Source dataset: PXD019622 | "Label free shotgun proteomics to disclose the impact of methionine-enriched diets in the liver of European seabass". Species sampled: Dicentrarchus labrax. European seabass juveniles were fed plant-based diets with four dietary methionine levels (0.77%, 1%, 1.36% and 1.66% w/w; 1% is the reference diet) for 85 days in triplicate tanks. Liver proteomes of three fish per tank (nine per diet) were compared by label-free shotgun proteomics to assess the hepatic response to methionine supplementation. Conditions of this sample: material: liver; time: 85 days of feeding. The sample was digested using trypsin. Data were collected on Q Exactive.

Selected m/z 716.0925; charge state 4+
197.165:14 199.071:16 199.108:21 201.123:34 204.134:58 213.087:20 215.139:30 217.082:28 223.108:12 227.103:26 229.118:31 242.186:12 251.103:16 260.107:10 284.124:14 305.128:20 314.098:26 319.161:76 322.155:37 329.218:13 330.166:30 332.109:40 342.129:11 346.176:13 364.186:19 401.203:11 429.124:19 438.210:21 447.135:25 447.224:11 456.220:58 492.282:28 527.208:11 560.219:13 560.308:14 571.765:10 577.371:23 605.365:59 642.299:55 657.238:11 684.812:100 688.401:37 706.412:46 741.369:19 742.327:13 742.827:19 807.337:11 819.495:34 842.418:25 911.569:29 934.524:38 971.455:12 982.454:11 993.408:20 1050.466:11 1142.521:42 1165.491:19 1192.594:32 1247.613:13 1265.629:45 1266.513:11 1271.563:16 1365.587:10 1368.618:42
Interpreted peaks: 204.134 [y2 +GK] | 319.161 [y3 +N(deam)] | 456.220 [y4 +H] | 642.299 [y5 +W] | 741.369 [y6 +V] | 842.418 [y7 +T] | 971.455 [y8 +E] | 1142.521 [y10 +GN] | 571.765 [y10 2+] | 1271.563 [y11 +E] | 1368.618 [y12 +P] | 684.812 [y12 2+] | 742.327 [y13 2+ +D] | 242.186 [b2 +KL] | 329.218 [b3 +S] | 492.282 [b4 +Y] | 605.365 [b5 +I] | 706.412 [b6 +T] | 819.495 [b7 +L] | 934.524 [b8 +D] | 1265.629 [b11 +TDD] | 438.210 [y4-H2O] | 688.401 [b6-H2O] | 1247.613 [b11-H2O] | 577.371 [a5] | 199.071 [internal DT-H2O] | 199.108 [internal PE-CO] | 201.123 [internal LS] | 213.087 [internal DP] | 215.139 [internal IT] | 217.082 [internal DT] | 223.108 [internal SY-CO] | 227.103 [internal PE] | 229.118 [internal LD] | 251.103 [internal SY] | 284.124 [internal PEG] | 314.098 [internal DTD-H2O] | 330.166 [internal TLD] | 332.109 [internal DTD] | 342.129 [internal DPE] | 346.176 [internal LSY-H2O] | 364.186 [internal LSY] | 447.135 [internal DTDD] | 527.208 [internal PEGNE] | 742.827 [y13 2+ isotope]
Proposed sequence: KLSYITLDTDDIDPEGNETVWHN(deam)GK [99%]
PTMs: deamidation on N23
Share of listed intensity explained: 81%
From protein: Dimethylglycine dehydrogenase, mitochondrial (dmgdh, A0A8C4DC00)
Species: Dicentrarchus labrax
Order not fixed by the main ion series: K1-L2, T9-D11, G16-N17, G24-K25